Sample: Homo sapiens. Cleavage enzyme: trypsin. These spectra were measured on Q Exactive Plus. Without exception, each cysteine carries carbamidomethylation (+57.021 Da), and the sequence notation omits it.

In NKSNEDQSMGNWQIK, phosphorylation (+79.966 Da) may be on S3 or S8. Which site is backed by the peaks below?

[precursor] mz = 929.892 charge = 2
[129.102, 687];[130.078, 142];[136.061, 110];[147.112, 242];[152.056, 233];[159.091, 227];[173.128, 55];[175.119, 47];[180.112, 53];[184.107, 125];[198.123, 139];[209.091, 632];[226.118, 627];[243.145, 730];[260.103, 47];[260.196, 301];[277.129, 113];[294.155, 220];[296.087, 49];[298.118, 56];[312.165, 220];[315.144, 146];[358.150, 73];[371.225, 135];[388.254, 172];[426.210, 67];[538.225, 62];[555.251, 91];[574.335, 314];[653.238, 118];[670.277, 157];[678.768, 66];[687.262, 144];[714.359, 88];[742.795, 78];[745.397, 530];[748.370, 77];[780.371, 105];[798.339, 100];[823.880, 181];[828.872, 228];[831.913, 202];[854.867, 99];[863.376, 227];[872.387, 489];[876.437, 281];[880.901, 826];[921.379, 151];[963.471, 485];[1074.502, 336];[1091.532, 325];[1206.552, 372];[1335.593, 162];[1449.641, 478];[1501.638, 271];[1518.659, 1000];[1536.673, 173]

The modification is placed on S3, which gives NKS[+79.9663]NEDQSMGNWQIK. Supporting ion data: y8 at 963.471, y10 at 1206.552 and y12 at 1449.641. Fit: S3, not S8.

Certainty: 0.99
Labelled peaks: y13-H3PO4 1518.66, precursor-H3PO4 2+ 880.90, b2 243.15, y1-H2O 129.10, b2-NH3 226.12, y6 745.40, y8 963.47, y12 1449.64, y10 1206.55, y9-NH3 1074.50, y9 1091.53, y4 574.34, y2 260.20, y7 876.44, y1 147.11, immonium W 159.09, b3-H3PO4 312.17, y14-H3PO4 2+ 823.88, y3 388.25, y11 1335.59, b6-H3PO4 670.28, precursor-NH3 2+ 921.38, internal-WQ 315.14, y3-NH3 371.23, b7-H3PO4 798.34, b5-H3PO4 555.25, internal-GNW 358.15, b4-H3PO4 426.21